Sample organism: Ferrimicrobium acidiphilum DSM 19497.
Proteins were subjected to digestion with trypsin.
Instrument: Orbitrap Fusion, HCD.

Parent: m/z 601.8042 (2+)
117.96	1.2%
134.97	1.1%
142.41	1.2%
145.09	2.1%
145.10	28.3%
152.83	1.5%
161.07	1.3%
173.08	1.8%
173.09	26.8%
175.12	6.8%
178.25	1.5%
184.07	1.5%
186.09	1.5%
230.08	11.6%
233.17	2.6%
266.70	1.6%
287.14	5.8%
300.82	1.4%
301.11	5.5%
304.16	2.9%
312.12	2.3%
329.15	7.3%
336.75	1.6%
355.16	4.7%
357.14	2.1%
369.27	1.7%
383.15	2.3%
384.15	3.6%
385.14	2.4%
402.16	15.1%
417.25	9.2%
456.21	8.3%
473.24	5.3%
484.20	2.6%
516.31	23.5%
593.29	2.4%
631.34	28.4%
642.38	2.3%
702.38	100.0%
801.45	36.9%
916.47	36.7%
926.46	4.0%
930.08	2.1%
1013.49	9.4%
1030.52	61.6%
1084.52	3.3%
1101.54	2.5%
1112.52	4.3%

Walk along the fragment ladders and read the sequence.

Precursor: m/z 601.8042; charge: 2+; neutral mass: 1201.594 Da.

y ions, from the C-terminus, starting at water plus a proton (19.018):
y1 175.12: +156.10 = R
y2 304.16: +129.04 = E
y3 417.25: +113.09 = L/I
y4 516.31: +99.06 = V
y5 631.34: +115.03 = D
y6 702.38: +71.04 = A
y7 801.45: +99.07 = V
y8 916.47: +115.02 = D
y9 1030.52: +114.05 = N
y10 1101.54: +71.02 = A
Step from the last y ion to MH+: 101.06 = T

Reading from the N-terminal end, the b series starts at a proton (1.007):
b2 173.09: +172.08 = a gap that fits A + T (order open)
b3 287.14: +114.05 = N
b4 402.16: +115.02 = D

The peptide comes out as TANDVADVLER, calculated mass 1201.594 Da. The masses do not tell L from I, so that choice is not read from the ladders.

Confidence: firm, 99%
Annotation:
y1	175.12
y2	304.16
y3	417.25
y4	516.31
y5	631.34
y6	702.38
y7	801.45
y8	916.47
y9	1030.52
y10	1101.54
b2	173.09
b3	287.14
b4	402.16
y9-NH3	1013.49
y10-NH3	1084.52
b4-H2O	384.15
b4-NH3	385.14
b5-NH3	484.20
a2	145.10
parent-NH3^2+	593.29
internal AN	186.09
internal ND	230.08
internal AND	301.11
internal NDV	329.15